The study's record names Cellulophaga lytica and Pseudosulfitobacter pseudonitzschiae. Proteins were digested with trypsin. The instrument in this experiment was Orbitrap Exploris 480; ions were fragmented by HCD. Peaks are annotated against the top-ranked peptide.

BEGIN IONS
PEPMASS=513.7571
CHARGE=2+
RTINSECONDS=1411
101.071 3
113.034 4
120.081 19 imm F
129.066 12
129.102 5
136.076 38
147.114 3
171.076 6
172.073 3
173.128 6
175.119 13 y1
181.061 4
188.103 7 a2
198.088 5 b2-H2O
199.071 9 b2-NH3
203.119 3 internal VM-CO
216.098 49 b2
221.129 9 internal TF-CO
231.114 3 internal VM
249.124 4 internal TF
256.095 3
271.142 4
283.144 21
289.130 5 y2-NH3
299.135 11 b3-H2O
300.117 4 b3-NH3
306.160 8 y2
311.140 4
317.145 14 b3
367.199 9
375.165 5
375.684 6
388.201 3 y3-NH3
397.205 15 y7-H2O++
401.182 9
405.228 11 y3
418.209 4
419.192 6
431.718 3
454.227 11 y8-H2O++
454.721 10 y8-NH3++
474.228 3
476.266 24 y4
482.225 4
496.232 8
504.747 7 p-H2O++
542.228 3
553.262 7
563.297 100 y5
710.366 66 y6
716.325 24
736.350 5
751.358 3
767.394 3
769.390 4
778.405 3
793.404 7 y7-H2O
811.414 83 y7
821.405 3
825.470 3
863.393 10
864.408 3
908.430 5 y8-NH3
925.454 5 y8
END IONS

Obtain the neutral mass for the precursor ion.
Take the m/z, subtract 1.00728, multiply what remains by 2, and you get 1025.500 Da.

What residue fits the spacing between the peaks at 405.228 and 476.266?
Gap of 71.038 observed, consistent with residue mass 71.037 for alanine (A).

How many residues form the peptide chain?
Residues: 9.

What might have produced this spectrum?
TNTFSAVMR
Chance of being right: 0.99

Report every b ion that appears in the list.
b2 and b3.

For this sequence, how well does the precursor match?
Since the calculated m/z is 513.7555, the error works out to +3.1 ppm.

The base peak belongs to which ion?
m/z 563.297 is labelled y5, which refers to the last 5 residues (SAVMR), charge 1+.